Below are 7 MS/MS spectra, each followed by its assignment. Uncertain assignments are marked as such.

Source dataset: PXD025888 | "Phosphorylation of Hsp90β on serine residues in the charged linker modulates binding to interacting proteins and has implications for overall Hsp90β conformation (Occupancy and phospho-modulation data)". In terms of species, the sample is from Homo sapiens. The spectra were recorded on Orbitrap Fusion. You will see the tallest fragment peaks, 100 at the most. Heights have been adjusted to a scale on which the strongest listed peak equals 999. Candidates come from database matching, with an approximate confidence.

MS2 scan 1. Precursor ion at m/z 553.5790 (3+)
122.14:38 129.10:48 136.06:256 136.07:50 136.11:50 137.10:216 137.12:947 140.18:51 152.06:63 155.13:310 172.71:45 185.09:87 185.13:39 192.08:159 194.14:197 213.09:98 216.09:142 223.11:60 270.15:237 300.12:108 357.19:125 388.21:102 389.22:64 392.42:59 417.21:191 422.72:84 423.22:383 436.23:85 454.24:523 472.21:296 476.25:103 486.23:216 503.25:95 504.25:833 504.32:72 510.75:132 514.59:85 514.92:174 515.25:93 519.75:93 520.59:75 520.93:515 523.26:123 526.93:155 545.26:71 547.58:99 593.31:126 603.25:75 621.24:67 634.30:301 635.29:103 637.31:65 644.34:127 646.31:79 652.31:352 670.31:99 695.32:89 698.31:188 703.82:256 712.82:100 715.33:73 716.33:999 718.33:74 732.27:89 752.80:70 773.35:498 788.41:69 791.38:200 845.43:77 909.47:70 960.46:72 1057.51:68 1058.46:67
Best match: R[Label:13C(6)15N(4)]SYSPDGK[Label:13C(6)15N(2)]ES[Phospho]PSDK[Label:13C(6)15N(2)] [0.99]
Assignments: b6 716.33 | y1-H2O 137.12 | b4 504.25 | y4 454.24 | parent-H3PO4(3+) 520.93 | b7 773.35 | y8-H3PO4(2+) 423.22 | y6-H3PO4 652.31 | y1 155.13 | y8(2+) 472.21 | b13-H3PO4(2+) 703.82 | y2 270.15 | b4-H2O 486.23 | int GK[Label:13C(6)15N(2)] 194.14 | b3 417.21 | b6-H2O 698.31 | b9-H2O(2+) 510.75 | y3 357.19 | y5-H3PO4 523.26 | int SPD 300.12 | a4 476.25 | parent-H2O(3+) 547.58 | int PD 213.09 | b9(2+) 519.75 | y6-H2O 732.27 | int SP 185.09 | y4-H2O 436.23 | b12-H3PO4(2+) 646.31 | y8-H3PO4 845.43 | b10(2+) 603.25 | y9-H3PO4 960.46 | b13(2+) 752.80 | b8 909.47 | y7-H3PO4 788.41 | y10-H3PO4 1057.51 | y9 1058.46 | y5 621.24 | a3 389.22

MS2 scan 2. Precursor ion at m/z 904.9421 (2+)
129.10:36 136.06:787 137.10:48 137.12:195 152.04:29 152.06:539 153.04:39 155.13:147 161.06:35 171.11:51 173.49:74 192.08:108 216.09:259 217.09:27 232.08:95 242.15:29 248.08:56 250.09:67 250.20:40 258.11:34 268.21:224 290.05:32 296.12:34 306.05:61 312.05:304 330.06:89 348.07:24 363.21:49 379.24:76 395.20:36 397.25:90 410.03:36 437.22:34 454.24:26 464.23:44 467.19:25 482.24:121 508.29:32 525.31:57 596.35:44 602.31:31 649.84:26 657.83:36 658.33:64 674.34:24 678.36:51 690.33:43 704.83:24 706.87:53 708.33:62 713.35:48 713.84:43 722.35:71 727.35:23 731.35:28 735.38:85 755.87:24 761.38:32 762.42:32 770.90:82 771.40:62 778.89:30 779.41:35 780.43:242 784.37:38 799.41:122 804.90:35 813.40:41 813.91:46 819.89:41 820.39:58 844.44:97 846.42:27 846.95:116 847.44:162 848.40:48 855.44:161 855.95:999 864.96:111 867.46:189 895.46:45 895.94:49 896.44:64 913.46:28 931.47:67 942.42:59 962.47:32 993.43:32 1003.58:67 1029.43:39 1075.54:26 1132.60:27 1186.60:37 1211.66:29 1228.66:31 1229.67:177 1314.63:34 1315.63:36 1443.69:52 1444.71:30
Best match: LGAGGGS[Phospho]PEK[Label:13C(6)15N(2)]SPSAQELK[Label:13C(6)15N(2)] [0.99]
Assignments: parent-H3PO4(2+) 855.95 | y7 780.43 | y2 268.21 | y1-H2O 137.12 | y8 867.46 | y11 1229.67 | y1 155.13 | y17-H3PO4(2+) 799.41 | b7-H3PO4 482.24 | b10-H3PO4 844.44 | y3 397.25 | y15-H3PO4(2+) 735.38 | y16-H3PO4(2+) 770.90 | y3-H2O 379.24 | b16-H3PO4(2+) 722.35 | b11-H3PO4 931.47 | y9 1003.58 | parent-NH3(2+) 896.44 | b9-H3PO4 708.33 | y16-H3PO4(2+) iso1 771.40 | b10 942.42 | y16(2+) iso1 820.39 | y4 525.31 | y14-H3PO4(2+) 706.87 | b16-H3PO4 1443.69 | y13-H3PO4(2+) 678.36 | b2 171.11 | parent-H2O(2+) 895.94 | int PEK[Label:13C(6)15N(2)] 363.21 | y17(2+) 848.40 | y5 596.35 | y12-NH3(2+) 690.33 | y16(2+) 819.89 | y2-H2O 250.20 | y15(2+) 784.37 | b14-H3PO4 1186.60 | b6-H2O 395.20 | b15-H3PO4(2+) 657.83 | b17-H3PO4(2+) iso1 779.41 | int QE 258.11 | y7-H2O 762.42 | y4-NH3 508.29 | b16-H3PO4 iso1 1444.71 | b17-H3PO4(2+) 778.89 | y11-H2O 1211.66 | b3 242.15 | y10 1132.60 | y12-H3PO4(2+) 649.84 | y14(2+) 755.87 | y13(2+) 727.35

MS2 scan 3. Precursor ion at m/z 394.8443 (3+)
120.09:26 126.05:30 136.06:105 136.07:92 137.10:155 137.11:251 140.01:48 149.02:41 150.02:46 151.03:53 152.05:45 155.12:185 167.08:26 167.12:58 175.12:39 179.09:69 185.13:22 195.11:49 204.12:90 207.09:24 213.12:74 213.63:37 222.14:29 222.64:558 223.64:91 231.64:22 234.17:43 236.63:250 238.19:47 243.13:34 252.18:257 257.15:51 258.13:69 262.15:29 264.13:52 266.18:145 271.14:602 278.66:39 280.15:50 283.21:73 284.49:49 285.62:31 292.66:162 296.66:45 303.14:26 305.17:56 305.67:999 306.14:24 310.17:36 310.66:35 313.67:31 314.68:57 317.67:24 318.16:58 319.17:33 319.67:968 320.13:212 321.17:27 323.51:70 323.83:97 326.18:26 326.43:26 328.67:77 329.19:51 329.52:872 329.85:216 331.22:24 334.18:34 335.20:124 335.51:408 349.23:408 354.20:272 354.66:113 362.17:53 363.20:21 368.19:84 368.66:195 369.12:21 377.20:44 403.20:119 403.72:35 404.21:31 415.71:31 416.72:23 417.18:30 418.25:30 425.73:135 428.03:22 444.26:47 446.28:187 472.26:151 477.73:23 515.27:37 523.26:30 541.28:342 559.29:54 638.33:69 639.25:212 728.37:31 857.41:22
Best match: R[Label:13C(6)15N(4)]VS[Phospho]HS[Phospho]PPPK[Label:13C(6)15N(2)] [0.99]
Assignments: y3 349.23 | y2 252.18 | y1-H2O 137.11 | b4-H3PO4(2+) 236.63 | b5-H3PO4(2+) 320.13 | b5-H3PO4 639.25 | b6-H3PO4(2+) 368.66 | y4 446.28 | y1 155.12 | b4-H3PO4 472.26 | b2 266.18 | b3-H3PO4 335.20 | y4(2+) 223.64 | a2 238.19 | y2-H2O 234.17 | y3(2+) 175.12 | b4(2+) 285.62 | b7-H3PO4(2+) 417.18 | y3-H2O 331.22 | b5(2+) 369.12

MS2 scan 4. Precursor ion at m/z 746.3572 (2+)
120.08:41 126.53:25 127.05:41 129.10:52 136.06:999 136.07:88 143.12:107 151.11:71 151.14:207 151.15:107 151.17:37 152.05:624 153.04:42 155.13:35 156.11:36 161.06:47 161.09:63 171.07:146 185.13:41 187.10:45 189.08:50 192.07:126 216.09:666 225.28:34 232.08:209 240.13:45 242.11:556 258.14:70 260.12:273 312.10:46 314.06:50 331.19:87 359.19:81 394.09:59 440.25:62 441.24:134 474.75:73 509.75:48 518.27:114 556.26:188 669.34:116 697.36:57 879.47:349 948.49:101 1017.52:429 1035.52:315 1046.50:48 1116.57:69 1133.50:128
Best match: TSAVSS[Phospho]PLLDQQR[Label:13C(6)15N(4)] [0.98]
Assignments: b3-H2O 242.11 | y7 879.47 | y9-H3PO4 1035.52 | b3 260.12 | y4 556.26 | b2-H2O 171.07 | y3 441.24 | y9 1133.50 | y5 669.34 | y9-H3PO4(2+) 518.27 | y8-H3PO4 948.49 | a4 331.19 | b4 359.19 | y8-H3PO4(2+) 474.75 | int SAV 258.14 | a2 161.09 | y7(2+) 440.25 | parent-H3PO4(2+) 697.36 | b2 189.08 | y8 1046.50 | int SAV-H2O 240.13 | y1 185.13

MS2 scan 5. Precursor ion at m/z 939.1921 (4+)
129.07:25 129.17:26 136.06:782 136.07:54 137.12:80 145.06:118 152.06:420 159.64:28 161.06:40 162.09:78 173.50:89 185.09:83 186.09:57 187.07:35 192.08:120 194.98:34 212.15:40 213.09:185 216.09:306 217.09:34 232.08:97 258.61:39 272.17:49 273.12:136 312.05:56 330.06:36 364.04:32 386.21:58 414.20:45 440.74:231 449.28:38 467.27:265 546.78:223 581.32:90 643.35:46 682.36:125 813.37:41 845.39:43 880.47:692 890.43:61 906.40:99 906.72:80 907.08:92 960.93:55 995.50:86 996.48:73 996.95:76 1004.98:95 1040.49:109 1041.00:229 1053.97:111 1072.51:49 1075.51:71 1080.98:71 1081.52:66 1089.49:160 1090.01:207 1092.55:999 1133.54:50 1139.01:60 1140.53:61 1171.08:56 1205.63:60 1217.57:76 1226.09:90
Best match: no confident match

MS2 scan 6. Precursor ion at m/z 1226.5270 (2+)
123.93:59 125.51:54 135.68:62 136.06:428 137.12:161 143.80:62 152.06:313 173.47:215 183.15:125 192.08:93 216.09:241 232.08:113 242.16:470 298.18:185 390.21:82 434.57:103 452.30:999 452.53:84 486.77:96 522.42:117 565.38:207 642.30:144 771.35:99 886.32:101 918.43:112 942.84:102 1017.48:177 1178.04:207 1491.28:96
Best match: no peptide assigned

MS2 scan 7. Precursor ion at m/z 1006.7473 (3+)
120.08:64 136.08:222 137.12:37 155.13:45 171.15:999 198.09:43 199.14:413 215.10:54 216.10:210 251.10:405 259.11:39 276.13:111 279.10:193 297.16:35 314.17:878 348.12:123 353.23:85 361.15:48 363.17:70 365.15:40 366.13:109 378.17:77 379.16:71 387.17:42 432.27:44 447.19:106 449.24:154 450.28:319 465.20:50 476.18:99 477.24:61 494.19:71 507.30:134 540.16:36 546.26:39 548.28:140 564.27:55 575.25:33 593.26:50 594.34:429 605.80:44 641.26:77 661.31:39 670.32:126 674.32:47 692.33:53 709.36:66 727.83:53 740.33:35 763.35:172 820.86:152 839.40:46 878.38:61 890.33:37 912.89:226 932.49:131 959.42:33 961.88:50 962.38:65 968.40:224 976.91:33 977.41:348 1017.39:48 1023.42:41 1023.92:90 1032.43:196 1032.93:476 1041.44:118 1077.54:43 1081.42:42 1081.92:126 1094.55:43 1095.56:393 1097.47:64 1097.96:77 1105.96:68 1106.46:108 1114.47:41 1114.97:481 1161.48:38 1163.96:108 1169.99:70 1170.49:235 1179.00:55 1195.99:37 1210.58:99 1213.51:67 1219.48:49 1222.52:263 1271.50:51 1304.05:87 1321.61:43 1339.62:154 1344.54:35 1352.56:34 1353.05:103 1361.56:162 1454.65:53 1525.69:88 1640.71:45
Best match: VVDYSQFQES[Phospho]DDADEDYGR[Label:13C(6)15N(4)]DSGPPTK[Label:13C(6)15N(2)] [0.99]
Assignments: a2 171.15 | b3 314.17 | y20-H3PO4(2+) 1114.97 | y6 594.34 | b2 199.14 | int YS 251.10 | y10 1095.56 | y18-H3PO4(2+) 977.41 | y4 450.28 | y22-H3PO4(2+) 1222.52 | y17-H3PO4(2+) 912.89 | imm. Y 136.08 | int SQ 216.10 | int DY 279.10 | y14(2+) 763.35 | y24-H3PO4(2+) 1361.56 | a4 449.24 | y12 1339.62 | y15(2+) 820.86 | y10(2+) 548.28 | y5 507.30 | y9 932.49 | y19-NH3(2+) 1081.92 | y12(2+) 670.32 | int DYS-H2O 348.12 | y19-H3PO4(2+) 1041.44 | int QF 276.13 | int DYS 366.13 | y20(2+) 1163.96 | b19-H3PO4(2+) 1106.46 | y23(2+) 1353.05 | y11 1210.58 | y14 1525.69 | y23-H3PO4(2+) 1304.05 | y3 353.23 | int VDY 378.17 | int DYSQ 494.19 | int YSQ 379.16 | int SQF 363.17 | y7 709.36 | y17(2+) iso1 962.38 | y16(2+) 878.38 | b4 477.24 | y21-H3PO4(2+) 1179.00 | b5 564.27 | int VD 215.10 | y13 1454.65 | b6 692.33 | y13(2+) 727.83 | y22(2+) 1271.50 | int VDYS 465.20 | y17(2+) 961.88 | y21-NH3(2+) 1219.48 | int YSQ-H2O 361.15 | y18-H2O(2+) 1017.39 | b6-H2O 674.32 | b7 839.40 | y15 1640.71 | y1 155.13 | y4-H2O 432.27 | y11(2+) 605.80 | y12-H2O 1321.61 | int SQ-H2O 198.09 | y19-H2O(2+) 1081.42 | y12-H2O(2+) 661.31 | b5-H2O 546.26 | y1-H2O 137.12 | y23-NH3(2+) 1344.54